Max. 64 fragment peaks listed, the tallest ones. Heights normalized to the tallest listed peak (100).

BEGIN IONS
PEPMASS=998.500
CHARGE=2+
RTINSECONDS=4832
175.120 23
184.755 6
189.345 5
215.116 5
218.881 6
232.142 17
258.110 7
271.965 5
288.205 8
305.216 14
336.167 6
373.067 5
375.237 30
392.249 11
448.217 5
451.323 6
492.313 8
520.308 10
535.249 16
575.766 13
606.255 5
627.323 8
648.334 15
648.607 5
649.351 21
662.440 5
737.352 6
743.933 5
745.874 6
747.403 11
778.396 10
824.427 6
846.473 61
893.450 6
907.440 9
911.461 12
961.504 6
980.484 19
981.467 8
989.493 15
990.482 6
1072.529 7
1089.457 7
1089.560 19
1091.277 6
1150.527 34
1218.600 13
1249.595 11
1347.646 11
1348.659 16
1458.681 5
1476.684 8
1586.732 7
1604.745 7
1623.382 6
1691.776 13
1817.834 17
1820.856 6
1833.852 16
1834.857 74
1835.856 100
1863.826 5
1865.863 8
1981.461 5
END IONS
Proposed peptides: {"[+304.2071]-SQEEEQDVVLSSEGR": 0.99}
Modifications: a TMTpro tag on the N-terminus | Chemical formula: C75[13C]7H135N21[15N]2O34 | Intensity explained: 47% | Backbone bonds with an ion: 13 of 14 | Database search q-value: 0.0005 | Protein match: G patch domain-containing protein 8 (Gpatch8, A2A6A1) | Residues: 610-624 | Organism: Mus musculus | Neutral mass: 1994.985 Da | Stretches of unproven order: S12-E13
Annotated peaks: y8 846.473; b7 1150.527; y1 175.120; b3 649.351; y10 1089.560; y2 232.142; b9 1348.659; y5 535.249; prec-H2O^2+ 989.493; y6 648.334; tag ion 305.216; y11 1218.600; b1 392.249; y7 747.403; b8 1249.595; y12 1347.646; b2 520.308; b4 778.396; b5 907.440; a2 492.313; y13 1476.684; internal QE 258.110; y14-H2O 1586.732; y14 1604.745; y10-NH3 1072.529; y9 961.504; y13-H2O 1458.681; y2-NH3 215.116; y4 448.217

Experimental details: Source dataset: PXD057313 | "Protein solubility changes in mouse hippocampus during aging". The sample material stems from Mus musculus. Experimental condition: run type: fraction series; material: hippocampus; fraction: 9. Proteolysis was carried out with trypsin. Instrument: Orbitrap Exploris 480; fragmentation: HCD.